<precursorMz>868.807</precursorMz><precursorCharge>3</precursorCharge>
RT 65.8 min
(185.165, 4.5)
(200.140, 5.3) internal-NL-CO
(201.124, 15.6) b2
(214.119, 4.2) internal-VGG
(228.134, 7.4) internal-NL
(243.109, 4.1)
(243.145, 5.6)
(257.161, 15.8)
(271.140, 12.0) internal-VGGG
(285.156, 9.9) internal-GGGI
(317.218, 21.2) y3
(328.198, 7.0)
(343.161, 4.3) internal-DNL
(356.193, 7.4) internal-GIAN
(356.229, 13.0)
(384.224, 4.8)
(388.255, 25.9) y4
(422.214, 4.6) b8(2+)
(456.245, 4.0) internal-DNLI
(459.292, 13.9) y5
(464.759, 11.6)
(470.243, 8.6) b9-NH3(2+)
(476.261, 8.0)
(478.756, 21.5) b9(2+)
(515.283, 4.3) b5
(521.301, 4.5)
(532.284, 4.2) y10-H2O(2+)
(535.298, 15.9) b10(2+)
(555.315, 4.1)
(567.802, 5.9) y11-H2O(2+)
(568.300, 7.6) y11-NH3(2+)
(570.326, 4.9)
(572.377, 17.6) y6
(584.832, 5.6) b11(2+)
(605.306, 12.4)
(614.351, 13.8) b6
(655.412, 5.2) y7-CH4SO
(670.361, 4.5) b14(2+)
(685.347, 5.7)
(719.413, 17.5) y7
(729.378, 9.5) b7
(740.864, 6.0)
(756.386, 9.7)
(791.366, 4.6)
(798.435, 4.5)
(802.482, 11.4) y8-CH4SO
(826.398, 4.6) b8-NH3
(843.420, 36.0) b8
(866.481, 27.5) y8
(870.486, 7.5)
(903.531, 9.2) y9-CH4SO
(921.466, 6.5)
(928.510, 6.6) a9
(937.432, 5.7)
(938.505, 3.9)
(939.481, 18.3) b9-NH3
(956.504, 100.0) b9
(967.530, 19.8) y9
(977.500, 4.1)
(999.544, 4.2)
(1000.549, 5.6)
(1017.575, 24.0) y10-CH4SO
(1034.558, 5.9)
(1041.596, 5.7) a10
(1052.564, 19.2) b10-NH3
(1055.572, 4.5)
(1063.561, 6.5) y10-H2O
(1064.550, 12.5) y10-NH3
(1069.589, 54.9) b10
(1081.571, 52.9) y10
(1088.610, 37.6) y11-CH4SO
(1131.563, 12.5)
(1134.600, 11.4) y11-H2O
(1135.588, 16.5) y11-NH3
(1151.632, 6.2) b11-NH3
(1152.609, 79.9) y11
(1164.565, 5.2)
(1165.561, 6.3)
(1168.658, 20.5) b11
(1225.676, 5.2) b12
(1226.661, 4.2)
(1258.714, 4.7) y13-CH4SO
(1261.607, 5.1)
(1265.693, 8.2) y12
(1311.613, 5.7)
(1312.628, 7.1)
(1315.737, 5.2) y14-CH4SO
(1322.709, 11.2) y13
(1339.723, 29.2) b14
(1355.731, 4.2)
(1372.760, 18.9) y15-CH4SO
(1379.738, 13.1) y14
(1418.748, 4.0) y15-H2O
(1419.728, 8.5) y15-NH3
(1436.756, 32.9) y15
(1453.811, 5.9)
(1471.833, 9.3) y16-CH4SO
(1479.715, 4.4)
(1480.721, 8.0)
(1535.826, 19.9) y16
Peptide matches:
- SLADKVDNLIVGGGIANTFM(+15.99)LAAGLK (confidence 99%)
Modifications: oxidation on M20; Formula: C115H194N30O36S; Monoisotopic mass: 2603.3993 Da; Matched intensity: 81%; Bonds covered: 20 of 25

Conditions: Biological source: Cupriavidus necator H16. Conditions of this sample: strain: H16 (DSM 428); genome: GCA_000009285.2; material: whole cells; setting: chemostat steady state; medium: minimal medium, ammonium limitation (fructose carbon source); dilution rate: 0.25 per hour. The sample was digested using trypsin. Precursors were fragmented using HCD; instrument: Q Exactive HF.